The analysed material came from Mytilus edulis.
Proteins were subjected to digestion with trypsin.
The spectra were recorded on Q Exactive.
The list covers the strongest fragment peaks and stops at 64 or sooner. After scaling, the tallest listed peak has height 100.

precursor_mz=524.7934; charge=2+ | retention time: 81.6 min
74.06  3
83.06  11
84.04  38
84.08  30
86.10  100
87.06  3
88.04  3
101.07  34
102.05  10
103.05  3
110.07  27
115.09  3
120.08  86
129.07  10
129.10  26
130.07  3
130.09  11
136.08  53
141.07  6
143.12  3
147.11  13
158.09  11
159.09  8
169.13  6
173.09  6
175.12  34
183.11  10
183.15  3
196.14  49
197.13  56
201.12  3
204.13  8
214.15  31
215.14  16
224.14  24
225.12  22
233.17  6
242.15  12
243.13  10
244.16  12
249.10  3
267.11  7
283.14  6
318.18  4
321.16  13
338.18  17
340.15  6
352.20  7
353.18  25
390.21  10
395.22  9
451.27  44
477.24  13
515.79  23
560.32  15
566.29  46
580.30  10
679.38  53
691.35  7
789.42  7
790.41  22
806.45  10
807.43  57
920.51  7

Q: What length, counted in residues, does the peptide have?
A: Residue count: 8.

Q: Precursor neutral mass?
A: 1047.572 Da, calculated as (m/z − 1.00728) × 2.

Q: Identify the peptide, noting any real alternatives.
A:
- QLQLDLYR: 0.99

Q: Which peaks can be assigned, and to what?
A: {"84.04": "Imm-Q-NH3", "86.10": "Imm-L/I", "88.04": "Imm-D", "101.07": "a1", "136.08": "Imm-Y", "158.09": "y1-NH3", "175.12": "y1", "214.15": "a2", "224.14": "b2-H2O", "225.12": "b2-NH3", "242.15": "b2", "321.16": "y2-NH3", "338.18": "y2", "352.20": "b3-H2O", "353.18": "b3-NH3", "395.22": "y6-H2O^2", "451.27": "y3", "515.79": "precursor-H2O^2", "566.29": "y4", "580.30": "b5-H2O", "679.38": "y5", "789.42": "y6-H2O", "790.41": "y6-NH3", "807.43": "y6", "920.51": "y7"}

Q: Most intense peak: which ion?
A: mz=86.10; ion=Imm-L/I; description=the immonium ion of leucine or isoleucine

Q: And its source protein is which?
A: C1QL (MEDL_53441, A0A8S3UFZ3), residues 139 to 146.